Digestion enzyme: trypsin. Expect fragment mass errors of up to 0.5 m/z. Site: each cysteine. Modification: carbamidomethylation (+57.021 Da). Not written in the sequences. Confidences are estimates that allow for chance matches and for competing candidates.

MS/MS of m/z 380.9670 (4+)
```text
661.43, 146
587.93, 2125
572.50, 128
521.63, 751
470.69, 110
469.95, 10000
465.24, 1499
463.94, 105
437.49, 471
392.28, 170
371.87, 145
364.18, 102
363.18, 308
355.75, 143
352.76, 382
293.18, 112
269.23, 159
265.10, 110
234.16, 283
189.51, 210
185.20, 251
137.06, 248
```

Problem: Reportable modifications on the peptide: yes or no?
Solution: Yes. Reportable: a heavy SILAC label on K3, a heavy SILAC label on K11 and a heavy SILAC label on R12.

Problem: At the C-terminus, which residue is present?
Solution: Arginine [R].

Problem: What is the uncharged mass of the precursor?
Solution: In daltons, 1519.839, from (m/z − 1.00728) × 4.

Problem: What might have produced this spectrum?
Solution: {"LPK[+8.0142]PFFFEEGK[+8.0142]R[+10.0083]": "confident"}

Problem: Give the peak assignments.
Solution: y1 at 185.20; y3(2+) at 189.51; y9(2+) at 587.93; y11(3+) at 469.95